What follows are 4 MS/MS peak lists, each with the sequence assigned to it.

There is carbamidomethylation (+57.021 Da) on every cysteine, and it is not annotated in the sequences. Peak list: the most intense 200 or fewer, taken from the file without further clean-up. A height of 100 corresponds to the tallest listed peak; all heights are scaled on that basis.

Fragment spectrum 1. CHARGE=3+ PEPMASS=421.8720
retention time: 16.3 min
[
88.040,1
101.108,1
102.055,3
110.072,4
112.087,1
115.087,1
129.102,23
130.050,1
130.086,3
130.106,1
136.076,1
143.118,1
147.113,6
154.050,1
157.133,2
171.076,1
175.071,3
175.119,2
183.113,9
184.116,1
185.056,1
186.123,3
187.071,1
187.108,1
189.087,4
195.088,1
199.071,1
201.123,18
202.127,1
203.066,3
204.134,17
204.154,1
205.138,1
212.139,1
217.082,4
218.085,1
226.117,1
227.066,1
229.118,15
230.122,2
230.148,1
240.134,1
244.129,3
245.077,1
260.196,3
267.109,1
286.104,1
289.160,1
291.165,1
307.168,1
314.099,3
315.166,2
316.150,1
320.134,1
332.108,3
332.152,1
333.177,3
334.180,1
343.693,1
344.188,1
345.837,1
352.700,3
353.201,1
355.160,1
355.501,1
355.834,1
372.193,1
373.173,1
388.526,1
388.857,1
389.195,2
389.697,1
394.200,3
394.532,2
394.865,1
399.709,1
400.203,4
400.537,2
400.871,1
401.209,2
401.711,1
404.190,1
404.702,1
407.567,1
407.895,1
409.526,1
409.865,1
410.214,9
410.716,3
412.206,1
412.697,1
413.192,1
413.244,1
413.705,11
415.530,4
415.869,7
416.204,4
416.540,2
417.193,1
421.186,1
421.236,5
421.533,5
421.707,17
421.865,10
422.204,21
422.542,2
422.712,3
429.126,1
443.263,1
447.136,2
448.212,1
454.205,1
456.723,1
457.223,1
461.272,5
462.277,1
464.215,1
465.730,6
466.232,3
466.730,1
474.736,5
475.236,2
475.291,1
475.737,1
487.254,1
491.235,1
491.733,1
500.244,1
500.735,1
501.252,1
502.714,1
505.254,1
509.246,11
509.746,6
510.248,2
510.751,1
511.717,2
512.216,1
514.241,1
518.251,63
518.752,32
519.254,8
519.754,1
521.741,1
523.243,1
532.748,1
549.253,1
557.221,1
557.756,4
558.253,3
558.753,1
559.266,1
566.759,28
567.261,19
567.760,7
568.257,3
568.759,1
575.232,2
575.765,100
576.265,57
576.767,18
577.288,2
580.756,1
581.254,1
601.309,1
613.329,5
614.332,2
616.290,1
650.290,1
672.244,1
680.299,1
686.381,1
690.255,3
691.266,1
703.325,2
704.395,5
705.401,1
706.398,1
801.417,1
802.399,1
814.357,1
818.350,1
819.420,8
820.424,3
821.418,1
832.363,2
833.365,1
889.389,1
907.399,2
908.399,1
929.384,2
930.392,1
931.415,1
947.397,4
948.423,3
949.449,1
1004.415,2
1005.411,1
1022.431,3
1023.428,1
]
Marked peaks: 575.765 y10++ | 518.251 y9++ | 576.265 y10++ isotope | 518.752 y9++ isotope | 566.759 y10-H2O++ | 129.102 y1-H2O | 567.261 y10-H2O++ isotope | 576.767 y10++ 2nd isotope | 201.123 a2 | 204.134 y2 | 229.118 b2 | 509.246 y9-H2O++ | 410.214 y7++ | 819.420 y7 | 519.254 y9++ 2nd isotope | 567.760 y10-H2O++ 2nd isotope | 415.869 parent-H2O+++ | 147.113 y1 | 509.746 y9-H2O++ isotope | 465.730 y8-H2O++ | 461.272 y4 | 704.395 y6 | 474.736 y8++ | 189.087 int SE-CO | 217.082 int SE | 416.204 parent-H2O+++ isotope | 333.177 y3 | 203.066 int DS | 102.055 immonium E | 314.099 int DSE-H2O | 352.700 y6++ | 410.716 y7++ isotope | 820.424 y7 isotope | 175.071 int DS-CO | 130.086 y1-NH3 | 186.123 y2-H2O | 244.129 int DK | 332.108 int DSE | 568.257 y10-H2O++ 3rd isotope | 466.232 y8-H2O++ isotope | 315.166 y3-H2O | 475.236 y8++ isotope | 510.248 y9-H2O++ 2nd isotope | 447.136 int DSED | 416.540 parent-H2O+++ 2nd isotope | 230.122 b2 isotope | 205.138 y2 isotope | 101.108 immonium K | 705.401 y6 isotope | 801.417 y7-H2O | 462.277 y4 isotope | 88.040 immonium D | 202.127 a2 isotope | 510.751 y9-H2O++ 3rd isotope | 487.254 int DKDK | 802.399 y7-NH3 | 559.266 y5-NH3 | 130.106 y1-H2O isotope | 185.056 int DS-H2O | 199.071 int SE-H2O | 373.173 int EDK | 344.188 y6-NH3++ | 686.381 y6-H2O | 353.201 y6++ isotope | 245.077 int ED | 345.837 y9+++ | 466.730 y8-H2O++ 2nd isotope | 475.737 y8++ 2nd isotope | 355.160 int EDK-H2O | 334.180 y3 isotope | 227.066 int ED-H2O | 443.263 y4-H2O | 316.150 b3 | 218.085 int SE isotope | 343.693 y6-H2O++ | 187.108 y2-NH3 | 521.741 b9-H2O++ | 519.754 y9++ 3rd isotope | 187.071 int EG | 706.398 y6 2nd isotope
Proposed sequence: LDSEDKDKEGK - 0.90
Formula: C51H86N14O23
Organism: Homo sapiens

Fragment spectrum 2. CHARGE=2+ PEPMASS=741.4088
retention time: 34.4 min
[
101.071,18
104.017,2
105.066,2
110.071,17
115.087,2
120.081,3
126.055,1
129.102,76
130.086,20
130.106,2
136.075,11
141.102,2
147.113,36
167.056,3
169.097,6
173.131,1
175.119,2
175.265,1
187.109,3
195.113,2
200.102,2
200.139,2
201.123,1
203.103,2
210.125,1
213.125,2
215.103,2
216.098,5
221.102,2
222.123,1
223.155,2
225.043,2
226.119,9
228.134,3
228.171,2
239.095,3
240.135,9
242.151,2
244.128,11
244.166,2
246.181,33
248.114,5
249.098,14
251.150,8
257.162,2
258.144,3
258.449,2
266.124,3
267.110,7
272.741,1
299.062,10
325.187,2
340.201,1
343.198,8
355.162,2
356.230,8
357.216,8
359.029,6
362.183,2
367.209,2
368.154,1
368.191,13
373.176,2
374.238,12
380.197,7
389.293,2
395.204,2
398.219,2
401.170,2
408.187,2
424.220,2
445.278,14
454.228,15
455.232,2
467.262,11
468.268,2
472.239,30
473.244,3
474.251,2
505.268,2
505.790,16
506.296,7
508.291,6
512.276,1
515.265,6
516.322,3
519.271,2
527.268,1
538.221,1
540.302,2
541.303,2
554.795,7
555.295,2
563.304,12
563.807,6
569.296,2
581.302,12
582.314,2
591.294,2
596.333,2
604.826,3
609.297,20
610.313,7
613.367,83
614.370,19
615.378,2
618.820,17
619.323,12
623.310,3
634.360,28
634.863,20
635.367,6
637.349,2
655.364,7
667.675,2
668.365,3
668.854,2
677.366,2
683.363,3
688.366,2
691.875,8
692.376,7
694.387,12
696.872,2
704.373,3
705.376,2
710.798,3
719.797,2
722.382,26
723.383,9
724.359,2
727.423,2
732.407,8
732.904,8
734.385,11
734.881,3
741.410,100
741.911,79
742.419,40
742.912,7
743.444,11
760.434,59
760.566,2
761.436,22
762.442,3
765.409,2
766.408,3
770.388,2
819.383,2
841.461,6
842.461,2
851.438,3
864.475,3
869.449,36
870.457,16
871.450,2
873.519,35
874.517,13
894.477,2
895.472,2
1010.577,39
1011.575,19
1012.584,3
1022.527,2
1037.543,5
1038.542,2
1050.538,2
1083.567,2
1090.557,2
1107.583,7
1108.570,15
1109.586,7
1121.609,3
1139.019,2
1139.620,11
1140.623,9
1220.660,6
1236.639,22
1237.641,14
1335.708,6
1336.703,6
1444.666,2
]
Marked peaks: 741.410 parent++ | 613.367 y6 | 741.911 parent++ isotope | 129.102 y1-H2O | 760.434 y7 | 742.419 parent++ 2nd isotope | 1010.577 y9 | 147.113 y1 | 869.449 b7 | 873.519 y8 | 246.181 y2 | 472.239 b4 | 634.360 y11++ | 722.382 b6 | 761.436 y7 isotope | 1236.639 b11 | 130.086 y1-NH3 | 634.863 y11++ isotope | 609.297 b5 | 614.370 y6 isotope | 1011.575 y9 isotope | 101.071 immonium Q | 618.820 b11++ | 110.071 immonium H | 505.790 y9++ | 870.457 b7 isotope | 454.228 b4-H2O | 1108.570 b10 | 445.278 y4 | 249.098 int EH-H2O | 1237.641 b11 isotope | 874.517 y8 isotope | 368.191 int PAAQ | 694.387 a6 | 374.238 y3 | 619.323 b11++ isotope | 581.302 a5 | 1139.620 y10 | 467.262 int PAAQV | 244.128 int DK | 240.135 int PAA | 723.383 b6 isotope | 1140.623 y10 isotope | 732.407 parent-H2O++ | 343.198 b3 | 732.904 parent-H2O++ isotope | 356.230 y3-H2O | 251.150 int HL | 357.216 y3-NH3 | 691.875 y12++ | 692.376 y12++ isotope | 267.110 int EH | 554.795 b10++ | 506.296 y9++ isotope | 610.313 b11-NH3++ | 841.461 a7 | 1335.708 b12 | 169.097 int PA | 635.367 y11++ 2nd isotope | 1336.703 b12 isotope | 508.291 int KEHL | 1037.543 b9 | 473.244 b4 isotope | 1121.609 y10-H2O | 762.442 y7 2nd isotope | 228.134 int QV | 187.109 a2 | 704.373 b6-H2O | 1012.584 y9 2nd isotope | 851.438 b7-H2O | 258.144 int KE | 683.363 y12-NH3++ | 120.081 immonium F | 596.333 y6-NH3 | 1090.557 b10-H2O | 223.155 int HL-CO | 519.271 b9++ | 200.102 int AQ | 398.219 int HLF | 842.461 a7 isotope | 705.376 b6-H2O isotope | 555.295 b10++ isotope | 130.106 y1-H2O isotope | 228.171 y2-H2O | 455.232 b4-H2O isotope | 215.103 b2 | 395.204 int KEH | 591.294 b5-H2O | 325.187 b3-H2O | 200.139 int QV-CO | 468.268 int PAAQV isotope | 1038.542 b9 isotope | 141.102 int PA-CO | 474.251 b4 2nd isotope | 615.378 y6 2nd isotope
Proposed sequence: VDKEHLFPAAQVK - 0.99
Formula: C68H108N18O19
Organism: Homo sapiens

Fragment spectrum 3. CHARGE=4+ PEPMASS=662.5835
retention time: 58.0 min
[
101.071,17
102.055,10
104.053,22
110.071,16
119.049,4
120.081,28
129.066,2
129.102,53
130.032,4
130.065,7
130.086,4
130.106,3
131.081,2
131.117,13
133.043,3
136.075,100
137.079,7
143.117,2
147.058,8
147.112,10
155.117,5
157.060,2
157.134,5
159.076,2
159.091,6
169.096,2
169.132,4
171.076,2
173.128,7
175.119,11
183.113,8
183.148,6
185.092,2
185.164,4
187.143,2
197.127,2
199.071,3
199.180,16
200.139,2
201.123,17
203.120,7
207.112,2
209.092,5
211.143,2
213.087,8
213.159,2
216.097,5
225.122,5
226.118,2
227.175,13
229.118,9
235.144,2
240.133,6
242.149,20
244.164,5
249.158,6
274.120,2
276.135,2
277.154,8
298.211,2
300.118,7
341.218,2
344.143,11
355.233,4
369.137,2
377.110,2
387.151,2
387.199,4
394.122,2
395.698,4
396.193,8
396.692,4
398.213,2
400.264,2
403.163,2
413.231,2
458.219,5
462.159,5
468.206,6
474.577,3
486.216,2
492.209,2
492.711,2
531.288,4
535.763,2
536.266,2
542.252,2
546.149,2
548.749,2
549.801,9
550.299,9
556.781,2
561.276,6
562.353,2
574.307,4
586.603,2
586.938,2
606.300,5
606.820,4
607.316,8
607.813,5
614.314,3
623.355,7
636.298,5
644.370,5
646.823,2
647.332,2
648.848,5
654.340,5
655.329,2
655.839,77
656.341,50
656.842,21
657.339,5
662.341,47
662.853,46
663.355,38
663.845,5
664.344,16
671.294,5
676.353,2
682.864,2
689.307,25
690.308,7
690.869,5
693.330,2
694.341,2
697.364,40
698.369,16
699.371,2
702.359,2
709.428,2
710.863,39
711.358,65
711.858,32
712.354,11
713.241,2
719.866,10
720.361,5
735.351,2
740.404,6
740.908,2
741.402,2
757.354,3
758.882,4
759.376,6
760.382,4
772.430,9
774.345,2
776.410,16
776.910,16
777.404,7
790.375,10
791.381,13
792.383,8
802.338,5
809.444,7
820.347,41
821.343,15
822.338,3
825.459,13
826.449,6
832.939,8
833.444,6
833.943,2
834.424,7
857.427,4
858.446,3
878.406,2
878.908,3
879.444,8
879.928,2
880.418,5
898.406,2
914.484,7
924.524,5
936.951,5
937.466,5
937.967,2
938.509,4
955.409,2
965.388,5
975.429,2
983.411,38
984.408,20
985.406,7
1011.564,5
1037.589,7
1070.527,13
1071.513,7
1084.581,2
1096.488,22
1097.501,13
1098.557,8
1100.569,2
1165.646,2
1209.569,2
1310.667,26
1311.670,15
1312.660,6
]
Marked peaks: 136.075 immonium Y | 655.839 y11++ | 711.358 y12-NH3++ | 656.341 y11++ isotope | 820.347 b8 | 697.364 y5 | 710.863 y12-H2O++ | 983.411 b9 | 711.858 y12-NH3++ isotope | 1310.667 y11 | 689.307 b7 | 1096.488 b10 | 104.053 immonium M | 656.842 y11++ 2nd isotope | 242.149 int IQ | 984.408 b9 isotope | 101.071 immonium Q | 199.180 int LI-CO | 776.910 y13++ isotope | 698.369 y5 isotope | 776.410 y13++ | 1311.670 y11 isotope | 821.343 b8 isotope | 1097.501 b10 isotope | 825.459 y6 | 227.175 int LI | 712.354 y12-NH3++ 2nd isotope | 102.055 immonium E | 719.866 y12++ | 549.801 y9++ | 550.299 y9++ isotope | 277.154 int YL | 213.087 int PD | 607.316 y10++ | 137.079 immonium Y isotope | 300.118 int PDS | 914.484 y15++ | 690.308 b7 isotope | 777.404 y13++ 2nd isotope | 985.406 b9 2nd isotope | 249.158 int YL-CO | 759.376 y19+++ | 802.338 b8-H2O | 657.339 y11++ 3rd isotope | 671.294 b7-H2O | 924.524 y7 | 607.813 y10++ isotope | 965.388 b9-H2O | 1011.564 y8 | 355.233 int LIQ | 614.314 int PDSSVK | 699.371 y5 2nd isotope | 1209.569 b11 | 226.118 b3-NH3 | 185.092 int PD-CO | 413.231 y6++ | 387.151 int PDSS | 486.216 int PDSSV | 548.749 b10++ | 169.096 b2-NH3 | 492.711 b9++ isotope | 492.209 b9++ | 542.252 b6-H2O
Proposed sequence: KGGETSEMYLIQPDSSVKPYRVY - 0.99
Formula: C118H183N29O38S
Organism: Homo sapiens

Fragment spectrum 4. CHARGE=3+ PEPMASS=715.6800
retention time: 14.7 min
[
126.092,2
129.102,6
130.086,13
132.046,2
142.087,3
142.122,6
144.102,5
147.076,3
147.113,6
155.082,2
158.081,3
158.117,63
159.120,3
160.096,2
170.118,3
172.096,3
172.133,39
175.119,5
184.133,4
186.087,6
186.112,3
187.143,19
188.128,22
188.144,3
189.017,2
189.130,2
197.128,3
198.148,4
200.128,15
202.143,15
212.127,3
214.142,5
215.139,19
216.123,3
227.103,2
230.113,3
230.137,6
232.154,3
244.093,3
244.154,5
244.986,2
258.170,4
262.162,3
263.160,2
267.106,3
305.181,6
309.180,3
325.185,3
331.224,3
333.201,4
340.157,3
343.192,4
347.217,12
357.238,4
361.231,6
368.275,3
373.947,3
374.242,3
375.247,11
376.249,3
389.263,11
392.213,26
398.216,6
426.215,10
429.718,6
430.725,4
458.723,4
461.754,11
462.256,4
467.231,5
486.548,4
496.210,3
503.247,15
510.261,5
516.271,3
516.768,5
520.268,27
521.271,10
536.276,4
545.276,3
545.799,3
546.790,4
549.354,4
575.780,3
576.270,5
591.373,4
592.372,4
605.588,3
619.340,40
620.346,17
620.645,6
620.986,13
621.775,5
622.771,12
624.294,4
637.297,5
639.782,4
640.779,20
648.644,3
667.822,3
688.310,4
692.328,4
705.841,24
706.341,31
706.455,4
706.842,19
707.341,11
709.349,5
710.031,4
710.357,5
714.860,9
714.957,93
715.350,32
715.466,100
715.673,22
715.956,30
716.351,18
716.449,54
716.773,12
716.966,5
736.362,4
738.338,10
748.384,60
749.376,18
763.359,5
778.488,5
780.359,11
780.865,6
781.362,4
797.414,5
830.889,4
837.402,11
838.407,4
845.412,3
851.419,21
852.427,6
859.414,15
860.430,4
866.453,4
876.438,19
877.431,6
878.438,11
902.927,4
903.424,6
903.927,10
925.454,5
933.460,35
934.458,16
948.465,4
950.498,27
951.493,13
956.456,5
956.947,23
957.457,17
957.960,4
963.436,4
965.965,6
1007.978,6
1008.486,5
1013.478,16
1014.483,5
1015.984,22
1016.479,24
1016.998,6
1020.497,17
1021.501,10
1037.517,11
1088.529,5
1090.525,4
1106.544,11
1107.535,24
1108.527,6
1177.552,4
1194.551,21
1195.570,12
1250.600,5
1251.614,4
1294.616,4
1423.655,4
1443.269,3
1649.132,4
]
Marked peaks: 748.384 y7 | 619.340 y6 | 933.460 y9 | 715.350 parent+++ | 950.498 b8 | 520.268 y5 | 392.213 y4 | 1016.479 y19++ isotope | 1107.535 y11 | 956.947 y18-NH3++ | 1015.984 y19++ | 1194.551 y12 | 851.419 b7 | 187.143 a2 | 215.139 b2 | 876.438 y8 | 1020.497 y10 | 957.457 y18-NH3++ isotope | 620.346 y6 isotope | 934.458 y9 isotope | 503.247 y5-NH3 | 859.414 y8-NH3 | 951.493 b8 isotope | 130.086 y1-NH3 | 1037.517 b9 | 780.359 y15++ | 1106.544 b10-H2O | 1021.501 y10 isotope | 426.215 b7++ | 521.271 y5 isotope | 129.102 y1-H2O | 305.181 y3 | 147.113 y1 | 780.865 y15++ isotope | 852.427 b7 isotope | 429.718 y8-H2O++ | 186.087 int GQ | 510.261 b9-H2O++ | 956.456 y18-H2O++ | 763.359 b14++ | 467.231 y9++ | 709.349 parent-H2O+++ | 1250.600 b12-H2O | 957.960 y18-NH3++ 2nd isotope | 781.362 y15++ 2nd isotope | 458.723 y9-NH3++ | 1177.552 y12-NH3 | 343.192 b3 | 1251.614 b12-H2O isotope | 197.128 b2-H2O | 325.185 b3-H2O | 267.106 int EH | 230.113 int TQ
Proposed sequence: ITQIEHEVSSSGQEVQSSAK as its M+1 isotope - 0.90
Formula: C88H146N26O36
Organism: Homo sapiens

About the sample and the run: The material is from Homo sapiens. Tandem mass spectra were obtained by HCD.